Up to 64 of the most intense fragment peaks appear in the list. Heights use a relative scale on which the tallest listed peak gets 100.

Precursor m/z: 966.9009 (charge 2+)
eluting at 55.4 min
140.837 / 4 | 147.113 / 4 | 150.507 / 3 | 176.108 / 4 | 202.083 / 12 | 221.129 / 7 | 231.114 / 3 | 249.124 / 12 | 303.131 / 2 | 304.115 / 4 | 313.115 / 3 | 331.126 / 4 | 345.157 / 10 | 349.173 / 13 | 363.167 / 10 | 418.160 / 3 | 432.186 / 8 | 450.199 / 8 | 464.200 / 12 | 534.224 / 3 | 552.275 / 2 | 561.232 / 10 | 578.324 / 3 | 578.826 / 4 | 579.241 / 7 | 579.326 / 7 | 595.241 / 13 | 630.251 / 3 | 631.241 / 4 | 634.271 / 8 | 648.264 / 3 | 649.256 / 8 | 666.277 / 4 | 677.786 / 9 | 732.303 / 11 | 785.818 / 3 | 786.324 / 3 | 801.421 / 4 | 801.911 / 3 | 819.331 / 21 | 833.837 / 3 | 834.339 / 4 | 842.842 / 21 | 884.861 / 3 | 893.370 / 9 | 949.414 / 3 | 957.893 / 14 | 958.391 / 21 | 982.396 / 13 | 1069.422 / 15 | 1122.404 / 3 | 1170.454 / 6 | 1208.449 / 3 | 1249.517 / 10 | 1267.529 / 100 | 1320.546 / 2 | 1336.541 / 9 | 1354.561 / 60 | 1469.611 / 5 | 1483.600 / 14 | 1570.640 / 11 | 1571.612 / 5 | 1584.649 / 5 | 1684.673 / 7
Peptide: FTNSESPTSYSHMDSDK
Certainty: confident
PTMs: none
Mass error: +1.5 ppm
Intensity explained: 89%
Organism: Mus musculus
Precursor neutral mass: 1931.787 Da
Fragment matches: y1 = 147.113 | int NS = 202.083 | a2 = 221.129 | b2-H2O = 231.114 | b2 = 249.124 | int TNS = 303.131 | int SES = 304.115 | int NSE-H2O = 313.115 | int NSE = 331.126 | b3-H2O = 345.157 | y3 = 349.173 | b3 = 363.167 | int NSES = 418.160 | b4-H2O = 432.186 | b4 = 450.199 | y4 = 464.200 | b5-H2O = 561.232 | b5 = 579.241 | y5 = 595.241 | y11++ = 634.271 | b6-H2O = 648.264 | b6-NH3 = 649.256 | b6 = 666.277 | y12++ = 677.786 | y6 = 732.303 | y14++ = 785.818 | y14++ iso1 = 786.324 | y7 = 819.331 | y15-H2O++ = 833.837 | y15-NH3++ = 834.339 | y15++ = 842.842 | y16-NH3++ = 884.861 | y16++ = 893.370 | precursor-H2O++ = 957.893 | precursor-NH3++ = 958.391 | y8 = 982.396 | y9 = 1069.422 | y11-H2O = 1249.517 | y11 = 1267.529 | b12-H2O = 1320.546 | y12-H2O = 1336.541 | y12 = 1354.561 | b13 = 1469.611 | y13 = 1483.600 | y14 = 1570.640 | b14 = 1584.649 | y15 = 1684.673

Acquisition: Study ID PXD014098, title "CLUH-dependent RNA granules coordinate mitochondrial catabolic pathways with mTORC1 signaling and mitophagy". The material is from Mus musculus. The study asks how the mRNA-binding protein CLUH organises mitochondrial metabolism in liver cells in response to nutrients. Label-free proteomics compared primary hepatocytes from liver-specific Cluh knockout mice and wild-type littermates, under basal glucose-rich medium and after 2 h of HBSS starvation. The sample: material: primary hepatocytes; genotype: liver-specific Cluh knockout. Proteins were subjected to digestion with trypsin. Spectra were acquired by HCD fragmentation; the instrument was Q Exactive.